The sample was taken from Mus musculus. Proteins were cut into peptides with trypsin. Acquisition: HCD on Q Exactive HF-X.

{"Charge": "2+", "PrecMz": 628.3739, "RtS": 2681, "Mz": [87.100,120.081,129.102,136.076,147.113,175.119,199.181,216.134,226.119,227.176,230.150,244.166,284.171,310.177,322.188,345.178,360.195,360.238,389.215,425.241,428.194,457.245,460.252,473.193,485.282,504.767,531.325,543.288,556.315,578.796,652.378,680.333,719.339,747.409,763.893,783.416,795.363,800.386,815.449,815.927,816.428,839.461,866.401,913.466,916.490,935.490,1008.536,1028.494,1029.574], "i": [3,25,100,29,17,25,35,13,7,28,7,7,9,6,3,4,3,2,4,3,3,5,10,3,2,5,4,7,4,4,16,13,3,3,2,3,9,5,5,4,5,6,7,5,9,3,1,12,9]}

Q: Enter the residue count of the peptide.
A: 11 residues.

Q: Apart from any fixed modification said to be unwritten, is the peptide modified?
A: None.

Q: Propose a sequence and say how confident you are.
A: LIITYPATVHK (0.99)

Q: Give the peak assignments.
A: y1-18 at 129.102; a2 at 199.181; imm. Y at 136.076; b2 at 227.176; y1 at 147.113; y6 at 652.378; y2 at 284.171; y9 at 1029.574; y8 at 916.490; y7 at 815.449
Further peaks fit a co-eluting peptide: TKDIEDVFYK, charge 2, m/z 629.32; its peaks: b2 at 230.150; y2 at 310.177; b3 at 345.178; y3 at 457.245; y4 at 556.315; y6 at 800.386; y7 at 913.466; y8 at 1028.494